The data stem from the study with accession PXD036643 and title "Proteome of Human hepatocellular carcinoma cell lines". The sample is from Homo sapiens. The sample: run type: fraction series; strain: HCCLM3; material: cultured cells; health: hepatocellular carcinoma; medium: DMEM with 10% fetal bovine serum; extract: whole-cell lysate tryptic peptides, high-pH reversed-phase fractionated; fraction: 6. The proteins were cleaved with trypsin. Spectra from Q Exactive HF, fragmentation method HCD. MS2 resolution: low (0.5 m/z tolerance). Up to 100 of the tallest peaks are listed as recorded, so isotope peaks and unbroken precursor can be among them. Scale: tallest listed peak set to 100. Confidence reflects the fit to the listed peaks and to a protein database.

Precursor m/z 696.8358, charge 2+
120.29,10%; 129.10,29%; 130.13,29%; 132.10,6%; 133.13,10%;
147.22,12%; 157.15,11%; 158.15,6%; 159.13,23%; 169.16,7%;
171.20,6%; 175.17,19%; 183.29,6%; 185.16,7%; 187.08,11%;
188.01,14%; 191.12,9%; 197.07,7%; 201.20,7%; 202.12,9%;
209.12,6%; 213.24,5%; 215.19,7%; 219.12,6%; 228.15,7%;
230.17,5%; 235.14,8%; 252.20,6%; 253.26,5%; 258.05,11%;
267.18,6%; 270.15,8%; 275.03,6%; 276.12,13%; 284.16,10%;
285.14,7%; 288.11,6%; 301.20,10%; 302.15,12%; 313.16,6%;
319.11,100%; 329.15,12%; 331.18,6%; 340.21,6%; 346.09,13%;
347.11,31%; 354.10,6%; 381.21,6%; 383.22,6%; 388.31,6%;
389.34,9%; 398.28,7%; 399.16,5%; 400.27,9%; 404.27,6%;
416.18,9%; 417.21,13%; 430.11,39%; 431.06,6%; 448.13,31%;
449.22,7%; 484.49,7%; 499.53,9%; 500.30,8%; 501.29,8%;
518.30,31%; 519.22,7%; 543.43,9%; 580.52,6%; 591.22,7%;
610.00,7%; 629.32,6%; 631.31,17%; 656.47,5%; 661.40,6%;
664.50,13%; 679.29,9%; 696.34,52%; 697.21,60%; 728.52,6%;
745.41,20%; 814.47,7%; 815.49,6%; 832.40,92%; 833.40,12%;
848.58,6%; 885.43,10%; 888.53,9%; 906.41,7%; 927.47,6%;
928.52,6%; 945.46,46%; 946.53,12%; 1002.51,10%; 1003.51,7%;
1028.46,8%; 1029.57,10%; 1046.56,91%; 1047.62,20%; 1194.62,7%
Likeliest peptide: C(+57.02)WTISNITAGNR 0.99
PTMs: carbamidomethylation on C1 | Formula: C58H93N19O19S | Intensity explained: 51% | Cleavages seen: 9 of 11 | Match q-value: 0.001 | Measured neutral mass: 1391.657 Da
Fragment assignments:
133.13 → a1
157.15 → y1-H2O
159.13 → immonium W
175.17 → y1
319.11 → a2
329.15 → y3-NH3 or b2-H2O
346.09 → y3
347.11 → b2
400.27 → y4-NH3
417.21 → y4
430.11 → b3-H2O
431.06 → b3-H2O+i
448.13 → b3
449.22 → b3+i
518.30 → y5
519.22 → y5+i
631.31 → y6
745.41 → y7
814.47 → y8-H2O
832.40 → y8
833.40 → y8+i
927.47 → y9-H2O
945.46 → y9
946.53 → y9+i
1028.46 → y10-H2O
1029.57 → y10-NH3 or b9-H2O
1046.56 → y10
1047.62 → y10+i